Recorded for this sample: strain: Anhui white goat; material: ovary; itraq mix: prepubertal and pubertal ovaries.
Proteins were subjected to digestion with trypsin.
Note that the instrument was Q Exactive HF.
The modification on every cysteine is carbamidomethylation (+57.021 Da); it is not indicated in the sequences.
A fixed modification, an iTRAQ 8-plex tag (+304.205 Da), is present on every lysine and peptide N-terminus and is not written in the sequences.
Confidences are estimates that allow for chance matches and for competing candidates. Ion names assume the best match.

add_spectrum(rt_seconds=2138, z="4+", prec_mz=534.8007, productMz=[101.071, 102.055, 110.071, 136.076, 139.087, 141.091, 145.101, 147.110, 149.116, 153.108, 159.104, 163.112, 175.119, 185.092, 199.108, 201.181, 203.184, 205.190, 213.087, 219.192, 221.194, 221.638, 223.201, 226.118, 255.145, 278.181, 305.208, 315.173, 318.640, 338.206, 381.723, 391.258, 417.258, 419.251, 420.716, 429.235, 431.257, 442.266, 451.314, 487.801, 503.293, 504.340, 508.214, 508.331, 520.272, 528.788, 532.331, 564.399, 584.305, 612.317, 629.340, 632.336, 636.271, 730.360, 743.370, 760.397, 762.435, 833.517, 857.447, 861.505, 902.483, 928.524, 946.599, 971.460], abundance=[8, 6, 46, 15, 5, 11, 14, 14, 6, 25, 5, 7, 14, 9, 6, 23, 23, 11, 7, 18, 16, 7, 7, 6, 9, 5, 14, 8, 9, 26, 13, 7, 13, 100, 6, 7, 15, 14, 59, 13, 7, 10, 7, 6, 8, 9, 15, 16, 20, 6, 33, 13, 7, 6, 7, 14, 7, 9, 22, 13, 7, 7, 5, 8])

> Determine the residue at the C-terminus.
Lysine (K)

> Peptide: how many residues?
Peptide length = 13 residues.

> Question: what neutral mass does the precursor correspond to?
With 1.00728 as the proton mass, (m/z − 1.00728) × 4 = 2135.174 Da.

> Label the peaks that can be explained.
451.314 -> y1, 564.399 -> y2, 419.251 -> b1, 532.331 -> b2, 902.483 -> b6, 520.272 -> b7++, 584.305 -> b8++, 730.360 -> b10++, 391.258 -> a1, 504.340 -> a2, 508.214 -> int PEGSH, 636.271 -> int PEGSHQ, 101.071 -> imm(Q), 102.055 -> imm(E), 110.071 -> imm(H), 136.076 -> imm(Y), 305.208 -> intact tag

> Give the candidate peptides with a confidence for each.
NIPEGSHQYELLK [confident, 99%]
Probably mixed in: RVDSVIPPYPR (3+), giving 175.119 -> y1, 629.340 -> y5, 762.435 -> b4, 861.505 -> b5, 928.524 -> y8